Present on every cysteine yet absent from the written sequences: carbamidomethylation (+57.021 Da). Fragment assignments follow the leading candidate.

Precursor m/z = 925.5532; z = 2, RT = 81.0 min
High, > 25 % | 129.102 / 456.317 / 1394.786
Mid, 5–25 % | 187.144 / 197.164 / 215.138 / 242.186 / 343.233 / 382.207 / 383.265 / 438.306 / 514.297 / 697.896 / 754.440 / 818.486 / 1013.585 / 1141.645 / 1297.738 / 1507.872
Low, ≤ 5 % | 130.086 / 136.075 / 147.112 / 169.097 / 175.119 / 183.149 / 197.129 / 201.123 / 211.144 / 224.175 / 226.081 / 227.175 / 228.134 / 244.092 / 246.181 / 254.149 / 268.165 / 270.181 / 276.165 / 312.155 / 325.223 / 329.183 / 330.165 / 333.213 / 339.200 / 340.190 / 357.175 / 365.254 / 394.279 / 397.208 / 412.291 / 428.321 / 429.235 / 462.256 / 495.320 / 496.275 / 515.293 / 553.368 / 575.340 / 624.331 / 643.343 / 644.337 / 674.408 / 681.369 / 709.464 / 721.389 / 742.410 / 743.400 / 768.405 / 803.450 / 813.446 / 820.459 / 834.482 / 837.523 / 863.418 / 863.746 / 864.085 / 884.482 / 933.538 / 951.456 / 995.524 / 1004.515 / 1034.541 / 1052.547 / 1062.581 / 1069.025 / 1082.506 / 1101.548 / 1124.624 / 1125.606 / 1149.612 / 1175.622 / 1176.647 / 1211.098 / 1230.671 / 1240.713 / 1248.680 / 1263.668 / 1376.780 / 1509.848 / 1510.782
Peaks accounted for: 147.112 = y1, 246.181 = y2, 333.213 = y3, 462.256 = y4, 575.340 = y5, 674.408 = y6, 803.450 = y7, 1013.585 = y9, 1141.645 = y10, 1240.713 = y11, 1297.738 = y12, 1394.786 = y13, 697.896 = y13 2+, 1507.872 = y14, 754.440 = y14 2+, 818.486 = y15 2+, 215.138 = b2, 343.233 = b3, 456.317 = b4, 553.368 = b5, 709.464 = b7, 837.523 = b8, 129.102 = y1-H2O, 130.086 = y1-NH3, 1124.624 = y10-NH3, 1376.780 = y13-H2O, 197.129 = b2-H2O, 325.223 = b3-H2O, 438.306 = b4-H2O, 187.144 = a2, 428.321 = a4, 183.149 = LP-CO internal, 211.144 = LP internal, 228.134 = VQ internal, 242.186 = LK internal, 254.149 = PGV internal, 268.165 = LPG internal, 312.155 = LES-H2O internal, 330.165 = LES internal, 339.200 = QPL internal, 382.207 = PGVQ internal, 429.235 = VLES internal
Best match: TLKLPGVQPLEVLESVK
P(correct): 0.99
Chemical formula: C85H148N20O25
Theoretical neutral mass: 1849.0925 Da
Error: -0.3 ppm
Explained intensity: 76%
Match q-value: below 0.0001
Source protein: E1 ubiquitin-activating enzyme (A0A7M7T829)
Protein positions: 672-688
Protein's organism: Nasonia vitripennis
Measured neutral mass: 1849.092 Da

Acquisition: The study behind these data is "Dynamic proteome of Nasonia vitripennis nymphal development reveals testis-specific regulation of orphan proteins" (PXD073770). The sample was prepared from Nasonia vitripennis. Enzyme: trypsin. Recorded on Q Exactive HF.